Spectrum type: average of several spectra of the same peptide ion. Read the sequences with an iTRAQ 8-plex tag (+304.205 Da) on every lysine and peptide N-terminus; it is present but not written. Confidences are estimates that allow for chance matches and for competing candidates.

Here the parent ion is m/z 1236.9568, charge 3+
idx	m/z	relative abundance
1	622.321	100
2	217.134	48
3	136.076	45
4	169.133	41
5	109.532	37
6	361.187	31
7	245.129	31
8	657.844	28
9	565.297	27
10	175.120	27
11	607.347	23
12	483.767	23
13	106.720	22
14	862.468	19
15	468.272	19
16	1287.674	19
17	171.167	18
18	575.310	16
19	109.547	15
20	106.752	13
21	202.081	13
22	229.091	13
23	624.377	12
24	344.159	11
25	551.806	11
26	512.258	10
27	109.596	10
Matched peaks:
ion	m/z
b(8) 2+	622.32
int. PF-CO	217.13
immonium Y	136.08
y(3)	361.19
int. PF	245.13
b(9) 2+	657.84
b(7) 2+	565.30
y(1)	175.12
b(2)-NH3	607.35
b(6) 2+	483.77
y(8)	862.47
b(1)	468.27
y(5)	575.31
int. SN	202.08
int. NN	229.09
b(2)	624.38
y(3)-NH3	344.16
First choice: YRPSSAYNAPFYTTNGGAPVSNNISSLTIGER (90%)
PTMs: only the fixed ones
Chemical formula: C156[13C]7H250N45[15N]O53
Share of listed intensity explained: 71%
Bonds covered: 10 of 31
Protein: Catalase-3 (CAT3, Q42547)
Position in protein: 6-37
Protein's organism: Arabidopsis thaliana

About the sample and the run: Source species: Arabidopsis thaliana. Peptides were fragmented with HCD.